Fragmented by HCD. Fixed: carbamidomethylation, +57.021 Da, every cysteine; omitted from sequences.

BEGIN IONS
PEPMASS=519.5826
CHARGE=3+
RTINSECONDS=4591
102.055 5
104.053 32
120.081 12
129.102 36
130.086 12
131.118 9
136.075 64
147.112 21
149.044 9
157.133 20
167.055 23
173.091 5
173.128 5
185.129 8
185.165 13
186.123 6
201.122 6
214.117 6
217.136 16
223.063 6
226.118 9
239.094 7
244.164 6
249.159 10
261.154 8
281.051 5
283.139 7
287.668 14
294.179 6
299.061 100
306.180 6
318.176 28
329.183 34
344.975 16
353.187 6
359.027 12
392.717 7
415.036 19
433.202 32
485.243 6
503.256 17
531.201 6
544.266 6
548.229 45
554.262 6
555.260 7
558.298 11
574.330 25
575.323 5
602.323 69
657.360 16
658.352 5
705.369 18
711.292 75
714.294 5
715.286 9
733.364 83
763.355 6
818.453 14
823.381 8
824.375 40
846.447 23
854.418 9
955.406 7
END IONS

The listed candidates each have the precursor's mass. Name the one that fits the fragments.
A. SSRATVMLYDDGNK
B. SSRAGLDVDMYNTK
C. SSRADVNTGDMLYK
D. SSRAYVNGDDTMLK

Chosen: A (SSRATVMLYDDGNK). The matched b and y ions number 11 for A, 1 for B, 1 for C and 2 for D.

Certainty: 0.99
Ion assignments:
104.05	immonium M
129.10	y1-H2O
130.09	y1-NH3
136.08	immonium Y
147.11	y1
173.09	int(AT)
173.13	int(TV-CO)
201.12	int(TV)
261.15	y2
318.18	y3
433.20	y4
485.24	b5-H2O
503.26	b5
531.20	y5-NH3
548.23	y5
554.26	b10-NH3++
574.33	a6
602.32	b6
705.37	a7
711.29	y6
733.36	b7
818.45	a8
824.38	y7
846.45	b8